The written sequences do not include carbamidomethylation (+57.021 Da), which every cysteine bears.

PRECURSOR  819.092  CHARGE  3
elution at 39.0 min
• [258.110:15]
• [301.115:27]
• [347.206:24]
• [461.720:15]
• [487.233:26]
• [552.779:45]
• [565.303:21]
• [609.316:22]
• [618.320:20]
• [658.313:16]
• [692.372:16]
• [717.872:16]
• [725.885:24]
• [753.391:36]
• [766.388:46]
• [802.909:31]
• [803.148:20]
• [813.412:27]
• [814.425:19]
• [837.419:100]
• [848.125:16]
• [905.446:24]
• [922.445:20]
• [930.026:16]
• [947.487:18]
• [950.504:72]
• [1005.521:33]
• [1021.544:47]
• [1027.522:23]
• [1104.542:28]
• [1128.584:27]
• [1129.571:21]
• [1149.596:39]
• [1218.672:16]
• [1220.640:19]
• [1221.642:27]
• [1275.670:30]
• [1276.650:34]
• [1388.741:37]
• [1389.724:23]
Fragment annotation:
- 347.21: y3 +TAR
- 565.30: y5 +AF
- 766.39: y7 +NS
- 837.42: y8 +A
- 950.50: y9 +L
- 1021.54: y10 +A
- 1149.60: y11 +Q
- 1220.64: y12 +A
- 922.45: b10
- 461.72: b10 2+
- 618.32: b13 2+ +LSL
- 717.87: b15 2+ +AQ
- 753.39: b16 2+ +A
- 1104.54: b12-H2O
- 552.78: b12-H2O 2+
- 609.32: b13-H2O 2+
- 813.41: p-NH3 3+
- 1221.64: y12 M+1
Call: EAHQLGAGSALSLAQALANSAFTAR
Certainty: 0.90
Elemental formula: C105H171N33O35 | Calculated monoisotopic mass: 2454.2615 Da | Matched intensity: 55% | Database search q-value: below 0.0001 | From protein: Polyketide synthase (MXAN_4527, Q1D3S8) | Residues: 4659-4683 | Taxon: Myxococcus xanthus | Measured neutral mass: 2454.254 Da | Order not fixed by the main ion series: E1-A10, L11-L13, N19-S20, A21-F22, T23-R25

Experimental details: Biological source: Myxococcus xanthus DK 1622. Recorded for this sample: strain: DK1622 background; material: cells. The protein sample was treated with trypsin for digestion. The mass spectrometer used was Orbitrap Exploris 480, with HCD as the fragmentation method.